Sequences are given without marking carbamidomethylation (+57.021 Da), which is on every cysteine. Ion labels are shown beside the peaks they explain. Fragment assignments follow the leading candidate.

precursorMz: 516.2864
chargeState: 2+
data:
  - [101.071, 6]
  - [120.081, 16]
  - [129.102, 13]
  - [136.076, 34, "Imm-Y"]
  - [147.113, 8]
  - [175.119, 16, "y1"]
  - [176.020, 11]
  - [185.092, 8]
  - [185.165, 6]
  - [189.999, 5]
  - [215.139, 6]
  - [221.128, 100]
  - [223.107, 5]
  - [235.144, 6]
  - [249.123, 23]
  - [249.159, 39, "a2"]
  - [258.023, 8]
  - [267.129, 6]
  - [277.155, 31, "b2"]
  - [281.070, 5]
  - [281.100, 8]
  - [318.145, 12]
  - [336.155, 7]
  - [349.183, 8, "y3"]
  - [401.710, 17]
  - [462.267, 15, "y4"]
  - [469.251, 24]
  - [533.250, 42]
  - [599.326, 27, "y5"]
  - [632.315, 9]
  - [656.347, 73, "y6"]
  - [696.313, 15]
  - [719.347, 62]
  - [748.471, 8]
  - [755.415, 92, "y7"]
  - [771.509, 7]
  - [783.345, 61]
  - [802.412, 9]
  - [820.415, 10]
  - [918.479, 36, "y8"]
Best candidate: LYVGHLSSR
P(correct): 0.99
Other possibilities: none in contention
PTMs: none | Calculated mass: 1030.5560 Da | Share of listed intensity explained: 41% | Cleavages seen: 7 of 8 | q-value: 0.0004 | Order not fixed by the main ion series: none

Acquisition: Sample from Nicotiana benthamiana. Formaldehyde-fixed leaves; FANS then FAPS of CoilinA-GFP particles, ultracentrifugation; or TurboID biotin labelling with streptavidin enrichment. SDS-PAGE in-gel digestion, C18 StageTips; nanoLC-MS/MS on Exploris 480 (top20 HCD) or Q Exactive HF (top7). Recorded for this sample: material: leaf nuclear fractions and isolated Cajal bodies; extract: fluorescence-activated sorted nuclei and particles, crosslink reversed; method: label-free, Orbitrap Exploris 480, top20 HCD; pooled peak list. Digested with trypsin. Fragment m/z values are singly charged equivalents where a charge could be assigned, and as recorded otherwise.